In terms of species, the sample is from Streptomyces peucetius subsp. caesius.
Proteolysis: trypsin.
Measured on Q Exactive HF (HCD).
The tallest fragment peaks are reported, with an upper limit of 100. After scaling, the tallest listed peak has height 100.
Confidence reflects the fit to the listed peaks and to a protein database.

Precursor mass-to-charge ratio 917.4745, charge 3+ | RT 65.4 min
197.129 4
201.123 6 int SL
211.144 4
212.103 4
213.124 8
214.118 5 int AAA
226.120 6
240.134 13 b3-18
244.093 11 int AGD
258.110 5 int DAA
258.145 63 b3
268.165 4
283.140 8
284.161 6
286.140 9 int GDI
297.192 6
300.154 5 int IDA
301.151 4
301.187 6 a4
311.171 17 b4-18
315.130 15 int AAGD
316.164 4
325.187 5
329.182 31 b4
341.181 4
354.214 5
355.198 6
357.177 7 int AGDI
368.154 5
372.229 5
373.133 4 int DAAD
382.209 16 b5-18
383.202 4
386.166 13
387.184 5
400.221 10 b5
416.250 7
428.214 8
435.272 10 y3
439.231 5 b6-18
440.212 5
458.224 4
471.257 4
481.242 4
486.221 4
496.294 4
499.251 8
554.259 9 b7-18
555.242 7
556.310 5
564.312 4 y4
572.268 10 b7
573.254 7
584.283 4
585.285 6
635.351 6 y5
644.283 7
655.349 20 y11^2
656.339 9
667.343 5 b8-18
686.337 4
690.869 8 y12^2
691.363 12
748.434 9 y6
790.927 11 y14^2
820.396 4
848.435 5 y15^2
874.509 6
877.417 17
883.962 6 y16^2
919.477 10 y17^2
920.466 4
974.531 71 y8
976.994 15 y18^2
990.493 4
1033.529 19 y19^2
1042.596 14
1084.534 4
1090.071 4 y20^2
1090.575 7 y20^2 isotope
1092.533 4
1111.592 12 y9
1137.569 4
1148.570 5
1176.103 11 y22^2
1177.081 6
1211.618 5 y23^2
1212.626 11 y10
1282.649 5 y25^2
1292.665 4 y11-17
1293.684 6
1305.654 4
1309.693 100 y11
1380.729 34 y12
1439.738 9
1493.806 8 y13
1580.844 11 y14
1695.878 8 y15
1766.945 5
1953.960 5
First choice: SVAAAGDIIDAADSLAPTHPELAEFLR, very strong, 99%
Modifications: none
Theoretical neutral mass: 2749.3923 Da
Mass error: +3.4 ppm
Matched intensity: 68%
Bond coverage: 21 of 26
Protein: DNA-binding protein (OGH68_18700, A0ABY6I8H5)
Taxon: Streptomyces peucetius
Observed mass: 2749.402 Da